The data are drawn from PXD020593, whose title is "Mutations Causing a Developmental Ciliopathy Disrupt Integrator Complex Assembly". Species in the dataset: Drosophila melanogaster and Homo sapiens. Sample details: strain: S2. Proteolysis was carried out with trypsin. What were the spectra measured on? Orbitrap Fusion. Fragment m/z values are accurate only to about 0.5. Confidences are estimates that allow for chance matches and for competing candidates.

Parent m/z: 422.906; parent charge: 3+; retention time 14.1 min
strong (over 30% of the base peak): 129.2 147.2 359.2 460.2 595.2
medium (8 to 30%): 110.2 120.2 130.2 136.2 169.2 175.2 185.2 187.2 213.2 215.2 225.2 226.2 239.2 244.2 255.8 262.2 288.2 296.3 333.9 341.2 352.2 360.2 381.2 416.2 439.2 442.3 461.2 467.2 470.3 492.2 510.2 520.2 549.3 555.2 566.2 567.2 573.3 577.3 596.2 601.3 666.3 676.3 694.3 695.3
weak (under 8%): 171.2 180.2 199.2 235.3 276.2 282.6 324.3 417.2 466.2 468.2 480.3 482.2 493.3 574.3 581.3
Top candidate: LTHSVGVLTPDK
Certainty: 0.99
Modified residues: none; Elemental formula: C56H95N15O18; Monoisotopic mass: 1265.6980 Da; Share of listed intensity explained: 50%; Bonds covered: 9 of 11; Observed mass: 1265.696 Da; Residues the ladder does not order: L1-T2, V5-G6
Ion assignments: {"359.2": "y3", "129.2": "y1-H2O", "460.2": "y4", "147.2": "y1", "595.2": "b6", "262.2": "y2", "694.3": "b7", "573.3": "y5", "360.2": "y3 13C", "555.2": "y5-H2O", "577.3": "y11(2+) or b6-H2O", "215.2": "b2", "695.3": "b7 13C", "341.2": "y3-H2O", "676.3": "b7-H2O", "439.2": "b4", "596.2": "b6 13C", "520.2": "b5-H2O", "461.2": "y4 13C", "352.2": "b3", "180.2": "y3(2+)", "574.3": "y5 13C"}